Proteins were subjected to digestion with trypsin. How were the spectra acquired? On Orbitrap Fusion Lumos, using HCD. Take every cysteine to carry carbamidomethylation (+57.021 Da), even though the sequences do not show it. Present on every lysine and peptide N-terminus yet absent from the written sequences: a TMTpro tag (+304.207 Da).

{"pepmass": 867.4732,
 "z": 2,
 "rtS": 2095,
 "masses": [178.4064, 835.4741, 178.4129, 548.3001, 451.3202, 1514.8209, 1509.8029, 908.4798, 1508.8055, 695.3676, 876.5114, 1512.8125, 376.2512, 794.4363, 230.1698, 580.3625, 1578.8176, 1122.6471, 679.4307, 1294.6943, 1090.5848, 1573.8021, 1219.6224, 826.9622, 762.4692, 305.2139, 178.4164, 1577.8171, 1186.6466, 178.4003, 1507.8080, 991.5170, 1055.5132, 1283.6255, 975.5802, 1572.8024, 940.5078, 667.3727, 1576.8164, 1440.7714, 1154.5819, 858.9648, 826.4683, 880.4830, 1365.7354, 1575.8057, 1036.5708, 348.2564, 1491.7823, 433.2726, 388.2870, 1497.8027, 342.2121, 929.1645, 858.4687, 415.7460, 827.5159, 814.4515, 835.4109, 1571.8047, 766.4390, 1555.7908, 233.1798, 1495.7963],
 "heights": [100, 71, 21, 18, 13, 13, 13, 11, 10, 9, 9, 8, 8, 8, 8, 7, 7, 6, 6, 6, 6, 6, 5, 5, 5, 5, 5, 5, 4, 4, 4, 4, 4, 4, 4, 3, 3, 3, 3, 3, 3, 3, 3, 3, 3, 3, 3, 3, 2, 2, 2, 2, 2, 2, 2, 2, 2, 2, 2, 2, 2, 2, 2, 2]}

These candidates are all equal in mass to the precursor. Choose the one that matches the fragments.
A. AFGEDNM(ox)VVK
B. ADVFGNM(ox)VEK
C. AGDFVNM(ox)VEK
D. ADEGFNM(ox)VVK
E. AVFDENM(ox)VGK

Which one? C, AGDFVNM(ox)VEK. Tally of matched b and y ions: 4 for A, 11 for B, 15 for C, 3 for D and 3 for E.

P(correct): 0.99
Peak assignments: tag ion 305.21, a1 348.26, b1 376.25, b2 433.27, y1 451.32, b3 548.30, y2 580.36, a4 667.37, y3 679.43, b4 695.37, y4-CH4SO 762.47, a5 766.44, b5 794.44, y4 826.47, parent-CH4SO^2 835.47, parent-H2O^2 858.47, parent-NH3^2 858.96, y5-CH4SO 876.51, a6 880.48, b6 908.48, y5 940.51, y6-CH4SO 975.58, b7-CH4SO 991.52, b7 1055.51, b8-CH4SO 1090.58, y7-CH4SO 1122.65, b8 1154.58, y7 1186.65, b9-CH4SO 1219.62, b9 1283.63, y9-CH4SO 1294.69